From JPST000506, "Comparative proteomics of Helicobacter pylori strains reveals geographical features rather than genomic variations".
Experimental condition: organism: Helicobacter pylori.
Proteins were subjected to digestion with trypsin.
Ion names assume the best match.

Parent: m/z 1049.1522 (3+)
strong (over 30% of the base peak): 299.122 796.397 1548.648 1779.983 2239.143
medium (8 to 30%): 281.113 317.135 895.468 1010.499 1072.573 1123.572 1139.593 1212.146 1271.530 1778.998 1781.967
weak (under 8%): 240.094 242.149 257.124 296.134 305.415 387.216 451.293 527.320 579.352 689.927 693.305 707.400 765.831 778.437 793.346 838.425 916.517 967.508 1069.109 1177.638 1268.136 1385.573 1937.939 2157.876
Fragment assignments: 796.397 -> y7 | 895.468 -> y8 +V | 1010.499 -> y9 +D | 1123.572 -> y10 +L | 296.134 -> b2 +TH[Carbamidomethyl] | 1271.530 -> b12 | 1385.573 -> b13 +N | 693.305 -> b13^2 | 1548.648 -> b14 +Y | 765.831 -> b14-H2O^2
Shortlist:
* TH[Carbamidomethyl]ADSSDSATLQNYIETMLDVPFGQYGK: very low
* [Carbamidomethyl]-THADSSDSATLQNYIETMLDVPFGQYGK: very low
Same sequence; the site is what is uncertain.
Neutral mass: 3144.435 Da